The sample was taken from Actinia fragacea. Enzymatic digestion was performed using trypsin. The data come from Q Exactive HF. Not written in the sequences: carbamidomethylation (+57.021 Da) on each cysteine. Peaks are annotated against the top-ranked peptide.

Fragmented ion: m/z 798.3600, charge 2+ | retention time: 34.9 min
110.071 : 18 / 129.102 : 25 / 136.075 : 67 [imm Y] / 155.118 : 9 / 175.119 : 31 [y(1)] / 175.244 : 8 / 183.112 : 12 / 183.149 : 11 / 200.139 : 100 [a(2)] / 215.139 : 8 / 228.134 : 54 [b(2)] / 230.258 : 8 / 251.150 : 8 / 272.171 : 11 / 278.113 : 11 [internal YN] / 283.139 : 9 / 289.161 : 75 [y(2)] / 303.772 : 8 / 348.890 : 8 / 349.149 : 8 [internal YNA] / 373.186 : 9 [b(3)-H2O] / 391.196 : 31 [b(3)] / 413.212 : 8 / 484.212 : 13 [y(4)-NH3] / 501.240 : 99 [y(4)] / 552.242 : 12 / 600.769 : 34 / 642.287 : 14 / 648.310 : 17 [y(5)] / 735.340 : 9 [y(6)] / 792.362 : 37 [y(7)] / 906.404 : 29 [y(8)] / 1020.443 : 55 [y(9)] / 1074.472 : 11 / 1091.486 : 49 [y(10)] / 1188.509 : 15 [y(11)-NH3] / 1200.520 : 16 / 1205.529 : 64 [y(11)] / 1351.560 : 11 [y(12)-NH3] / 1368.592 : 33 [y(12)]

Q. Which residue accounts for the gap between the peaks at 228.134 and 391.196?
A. The gap comes to 163.062. The residue that fits is tyrosine (Y), residue mass 163.063.

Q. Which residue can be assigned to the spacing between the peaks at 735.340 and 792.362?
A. The two peaks differ by 57.022; this matches glycine (G), residue mass 57.021.

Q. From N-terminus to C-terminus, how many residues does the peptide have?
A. Residue count: 14.

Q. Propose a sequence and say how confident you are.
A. NLYNANNGSFPDNR
Est. probability: 99%

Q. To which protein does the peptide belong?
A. Leucine--tRNA ligase, cytoplasmic-like (LOC116293908, A0A6P8HQ88, Actinia tenebrosa), residues 241 to 254.

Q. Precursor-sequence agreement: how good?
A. By calculation the m/z is 798.3635, which means an error of -4.4 ppm.